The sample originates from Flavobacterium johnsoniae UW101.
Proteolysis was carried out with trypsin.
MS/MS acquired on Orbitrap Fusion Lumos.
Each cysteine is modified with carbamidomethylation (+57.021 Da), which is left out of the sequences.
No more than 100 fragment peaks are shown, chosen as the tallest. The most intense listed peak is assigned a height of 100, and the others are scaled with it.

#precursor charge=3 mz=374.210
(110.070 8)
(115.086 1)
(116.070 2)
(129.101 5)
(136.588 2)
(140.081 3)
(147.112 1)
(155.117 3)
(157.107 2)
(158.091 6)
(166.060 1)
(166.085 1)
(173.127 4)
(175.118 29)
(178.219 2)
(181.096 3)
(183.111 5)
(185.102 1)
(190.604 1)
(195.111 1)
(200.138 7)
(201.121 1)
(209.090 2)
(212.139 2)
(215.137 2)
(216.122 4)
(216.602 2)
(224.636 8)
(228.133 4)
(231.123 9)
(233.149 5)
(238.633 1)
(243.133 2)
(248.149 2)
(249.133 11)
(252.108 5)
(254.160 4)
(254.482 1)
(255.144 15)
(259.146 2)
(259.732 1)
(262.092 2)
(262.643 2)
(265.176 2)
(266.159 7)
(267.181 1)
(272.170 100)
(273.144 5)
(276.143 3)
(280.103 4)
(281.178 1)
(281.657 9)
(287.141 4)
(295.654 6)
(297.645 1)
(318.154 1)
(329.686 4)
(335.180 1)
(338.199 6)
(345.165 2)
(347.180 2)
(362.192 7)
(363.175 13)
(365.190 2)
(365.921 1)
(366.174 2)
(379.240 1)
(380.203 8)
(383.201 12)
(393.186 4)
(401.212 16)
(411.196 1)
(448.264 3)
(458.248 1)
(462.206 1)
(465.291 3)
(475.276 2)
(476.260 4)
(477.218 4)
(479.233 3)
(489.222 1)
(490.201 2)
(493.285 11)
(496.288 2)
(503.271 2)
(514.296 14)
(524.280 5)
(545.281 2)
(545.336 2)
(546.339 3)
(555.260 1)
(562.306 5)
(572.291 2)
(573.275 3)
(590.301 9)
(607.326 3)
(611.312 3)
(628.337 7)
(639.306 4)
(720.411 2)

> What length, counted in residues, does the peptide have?
The peptide has 9 residues.

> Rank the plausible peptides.
KHNLNIEPR
Reliability: 0.99

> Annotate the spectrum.
272.170 → y(2)
175.118 → y(1)
401.212 → y(3)
255.144 → y(2)-NH3
514.296 → y(4)
363.175 → b(3)-NH3
383.201 → y(3)-H2O
249.133 → b(2)-NH3
493.285 → b(4)
590.301 → b(5)-NH3
110.070 → H immonium
380.203 → b(3)
200.138 → internal-NL-CO
628.337 → y(5)
266.159 → b(2)
362.192 → b(3)-H2O
295.654 → b(5)-NH3 2+
158.091 → y(1)-NH3
252.108 → internal-HN
228.133 → internal-NL
476.260 → b(4)-NH3
254.160 → y(2)-H2O
607.326 → b(5)
479.233 → internal-HNLN
465.291 → a(4)
611.312 → y(5)-NH3
215.137 → internal-IE-CO
248.149 → b(2)-H2O
365.190 → internal-HNL
136.588 → y(2) 2+
475.276 → b(4)-H2O
496.288 → y(4)-H2O
243.133 → internal-IE
157.107 → y(1)-H2O
720.411 → b(6)
238.633 → b(4)-NH3 2+
190.604 → b(3) 2+

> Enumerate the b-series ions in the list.
b2, b3, b4, b5 and b6.

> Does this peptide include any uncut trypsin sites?
Missed sites: 1, after K1.